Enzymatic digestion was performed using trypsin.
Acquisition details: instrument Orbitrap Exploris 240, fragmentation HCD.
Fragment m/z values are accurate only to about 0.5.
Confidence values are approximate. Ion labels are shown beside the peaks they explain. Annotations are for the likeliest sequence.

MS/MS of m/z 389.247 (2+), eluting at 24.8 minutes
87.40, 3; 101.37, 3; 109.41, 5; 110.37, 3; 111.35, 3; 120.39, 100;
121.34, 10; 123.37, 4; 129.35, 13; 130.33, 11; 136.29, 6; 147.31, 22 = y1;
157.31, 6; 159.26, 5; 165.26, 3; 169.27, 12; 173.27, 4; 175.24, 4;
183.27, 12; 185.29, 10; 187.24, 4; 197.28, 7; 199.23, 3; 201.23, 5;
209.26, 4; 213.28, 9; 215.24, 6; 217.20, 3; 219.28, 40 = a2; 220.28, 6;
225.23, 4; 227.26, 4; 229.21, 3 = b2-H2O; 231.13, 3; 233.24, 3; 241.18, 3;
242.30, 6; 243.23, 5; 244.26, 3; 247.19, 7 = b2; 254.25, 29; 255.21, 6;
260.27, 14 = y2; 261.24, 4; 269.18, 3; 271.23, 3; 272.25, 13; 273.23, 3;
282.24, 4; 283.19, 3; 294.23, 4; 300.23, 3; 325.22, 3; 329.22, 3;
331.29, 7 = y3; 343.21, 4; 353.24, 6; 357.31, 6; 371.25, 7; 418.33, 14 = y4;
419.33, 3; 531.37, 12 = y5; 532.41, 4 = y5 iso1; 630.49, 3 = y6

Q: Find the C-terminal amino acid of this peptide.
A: Lysine, symbol K.

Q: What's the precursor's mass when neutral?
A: It comes to 776.479 Da, via (m/z − 1.00728) × 2.

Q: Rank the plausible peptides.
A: FVISAIK (confident)

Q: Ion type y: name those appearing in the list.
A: y1, y2, y3, y4, y5 and y6.

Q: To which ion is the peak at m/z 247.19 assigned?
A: Identity of m/z 247.19: b2 - the first 2 residues (FV), charge 1+.

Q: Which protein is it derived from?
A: Large ribosomal subunit protein eL6 (409479, A0A7M7GLH5), residues 239 to 245.